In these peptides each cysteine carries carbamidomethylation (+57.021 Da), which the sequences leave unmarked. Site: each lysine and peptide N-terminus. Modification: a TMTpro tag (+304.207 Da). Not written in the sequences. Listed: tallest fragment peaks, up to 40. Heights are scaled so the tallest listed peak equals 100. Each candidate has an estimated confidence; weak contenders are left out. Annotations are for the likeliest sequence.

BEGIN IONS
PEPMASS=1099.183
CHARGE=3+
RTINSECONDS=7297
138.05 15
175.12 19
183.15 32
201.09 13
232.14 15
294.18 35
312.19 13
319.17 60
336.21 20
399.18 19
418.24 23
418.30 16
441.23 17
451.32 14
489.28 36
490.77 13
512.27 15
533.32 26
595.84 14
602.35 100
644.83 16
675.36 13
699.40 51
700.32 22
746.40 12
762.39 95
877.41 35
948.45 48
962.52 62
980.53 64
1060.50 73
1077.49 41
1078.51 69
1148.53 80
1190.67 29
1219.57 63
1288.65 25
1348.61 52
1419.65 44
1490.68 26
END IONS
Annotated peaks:
- y1, 175.12
- y2, 232.14
- y3, 319.17
- y4, 418.24
- y5, 489.28
- y6, 675.36
- y7, 762.39
- y8, 877.41
- y9, 948.45
- y10, 1077.49
- y11, 1148.53
- y12, 1219.57
- y13, 1348.61
- y14, 1419.65
- y15, 1490.68
- b1, 418.30
- b2, 533.32
- b3, 700.32
- b7, 1078.51
- b9, 1288.65
- b3-H3PO4, 602.35
- b4-H3PO4, 699.40
- b7-H3PO4, 980.53
- b7-H2O, 1060.50
- b9-H3PO4, 1190.67
- internal EA, 201.09
- internal PIT-H2O, 294.18
- internal PIT, 312.19
- internal PITE, 441.23
- internal PITEA, 512.27
Candidates:
- LDS[Phospho]PPPSPITEASEAAEAAEADSWAVSGR (almost certain)
Mods: phosphorylation on S3 | Chemical formula: C132[13C]7H217N34[15N]2O54P | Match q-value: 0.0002 | Protein: 182 kDa tankyrase-1-binding protein (Tnks1bp1, P58871) | Species: Mus musculus | Stretches of unproven order: P4-S7, P8-I9, T10-E14

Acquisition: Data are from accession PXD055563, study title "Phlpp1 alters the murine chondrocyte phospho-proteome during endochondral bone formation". The sample under study is from Mus musculus. The sample: material: chondrocytes; extract: phosphopeptide enriched (Fe-NTA); fraction: 08. The sample was digested using trypsin. Instrument of acquisition: Orbitrap Fusion Lumos.